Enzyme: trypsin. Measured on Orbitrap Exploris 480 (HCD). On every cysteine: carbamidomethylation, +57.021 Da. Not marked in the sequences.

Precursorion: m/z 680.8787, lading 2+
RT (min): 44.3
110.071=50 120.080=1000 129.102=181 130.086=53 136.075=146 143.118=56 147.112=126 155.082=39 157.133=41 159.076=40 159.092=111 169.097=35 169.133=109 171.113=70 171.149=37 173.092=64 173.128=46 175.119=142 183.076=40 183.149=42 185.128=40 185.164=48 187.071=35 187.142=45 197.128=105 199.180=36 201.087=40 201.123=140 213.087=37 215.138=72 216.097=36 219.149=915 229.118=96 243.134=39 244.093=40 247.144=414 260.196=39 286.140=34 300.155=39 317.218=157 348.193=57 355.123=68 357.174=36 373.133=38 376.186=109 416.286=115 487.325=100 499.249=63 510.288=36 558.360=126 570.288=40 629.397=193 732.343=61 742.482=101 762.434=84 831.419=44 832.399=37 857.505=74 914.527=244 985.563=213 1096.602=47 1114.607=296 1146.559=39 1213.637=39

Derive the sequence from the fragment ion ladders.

The precursor, m/z 680.8787 with charge state 2+, has neutral mass 1359.743 Da.

y ions read from the C-terminal end; the starting point is water plus a proton (19.018):
y1 147.112: +128.094 = K
y2 260.196: +113.084 = L/I
y3 317.218: +57.022 = G
y4 416.286: +99.068 = V
y5 487.325: +71.039 = A
y6 558.360: +71.035 = A
y7 629.397: +71.037 = A
y8 742.482: +113.085 = L/I
y9 857.505: +115.023 = D
y10 914.527: +57.022 = G
y11 985.563: +71.036 = A
y12 1114.607: +129.044 = E
Intact peptide (MH+) less the final y ion: 246.14 = a gap (could be F + V, in either order)

b series, reading in from the N-terminus, initial value a proton (1.007):
b2 247.144: +246.137 = a gap (could be F + V, in either order)
b3 376.186: +129.042 = E

Together the steps give [246.137 Da]EAGDLAAAVGLK, with each open stretch written as its mass. Read L as L or I.

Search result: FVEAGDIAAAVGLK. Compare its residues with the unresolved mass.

FV accounts for the 246.137 gap (calc. 246.137).
The whole peptide comes to 1359.740 Da, against 1359.743 measured.

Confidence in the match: firm, 99%
Fragment ions:
mz,ion
120.080,immonium F
219.149,a2
247.144,b2
1114.607,y12
914.527,y10
985.563,y11
629.397,y7
129.102,y1-18
317.218,y3
201.123,internal VE-28
558.360,y6
147.112,y1
416.286,y4
376.186,b3
742.482,y8
487.325,y5
229.118,internal VE
857.505,y9
171.113,internal AV
173.092,internal EA-28
348.193,a3
143.118,internal AV-28
130.086,y1-17
1096.602,y12-18
157.133,internal IA-28
244.093,internal AGD
183.076,internal EA-18
185.128,internal IA
201.087,internal EA
300.155,internal VEA
260.196,y2
373.133,internal EAGD
357.174,internal VEAG
286.140,internal GDI